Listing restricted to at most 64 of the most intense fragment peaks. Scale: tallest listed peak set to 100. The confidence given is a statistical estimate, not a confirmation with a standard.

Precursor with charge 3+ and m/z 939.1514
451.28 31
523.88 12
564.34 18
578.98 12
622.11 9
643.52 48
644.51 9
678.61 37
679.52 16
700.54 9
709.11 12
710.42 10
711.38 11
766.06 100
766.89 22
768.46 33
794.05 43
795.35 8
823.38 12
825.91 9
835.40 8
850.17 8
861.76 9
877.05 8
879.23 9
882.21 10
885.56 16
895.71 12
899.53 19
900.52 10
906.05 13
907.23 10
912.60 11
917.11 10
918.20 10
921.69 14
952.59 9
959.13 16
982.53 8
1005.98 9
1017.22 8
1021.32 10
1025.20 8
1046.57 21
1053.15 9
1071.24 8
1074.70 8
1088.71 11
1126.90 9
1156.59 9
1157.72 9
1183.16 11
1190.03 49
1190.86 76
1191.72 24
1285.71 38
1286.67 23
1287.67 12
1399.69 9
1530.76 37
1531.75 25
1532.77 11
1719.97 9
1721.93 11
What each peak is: y11++ or b10++ (766.06), y9++ (643.52), y9 or b8 (1285.71), y11 or b10 (1530.76), y4 (768.46), y1 (451.28), y6 (1046.57), y5 (899.53), y2 (564.34), b14++ (959.13), b13++ (885.56), b4 (823.38), y6++ (523.88), b7++ (578.98), y10++ (709.11), y3 (711.38), y5 13C (900.52), b3 (710.42), b7 (1156.59), b5 (952.59), b9 (1399.69), b16++ (1053.15), b9++ (700.54), b12++ (850.17)
Proposed peptides: {"[TMTpro]-EYIIEGFENMPAAFMGM[Oxidation]LK[TMTpro]": "98%"}
PTMs: a TMTpro tag on the N-terminus, oxidation on M17 and a TMTpro tag on K19; Precursor mass error: +1.1 ppm; Matched intensity: 45%; From protein: Prostaglandin reductase 1 (PTGR1, Q14914); Position in protein: 300-318; Order not shown by the fragments: E1-I3, G6-F7, E8-N9, P11-A12

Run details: The sample comes from Homo sapiens. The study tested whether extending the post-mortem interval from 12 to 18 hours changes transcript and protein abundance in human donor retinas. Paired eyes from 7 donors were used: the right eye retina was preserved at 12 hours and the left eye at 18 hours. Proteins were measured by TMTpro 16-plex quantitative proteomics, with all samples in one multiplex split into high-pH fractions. Sample details: material: retina (macular punch inferior to fovea); mixed in multiplex: post-mortem interval 12 h and 18 h, 7 donors; fraction: high pH fraction 33% acetonitrile. Digestion: trypsin. Instrument = Orbitrap Eclipse; fragmentation = CID. Fragments were measured at unit resolution, so match them within 0.5 m/z.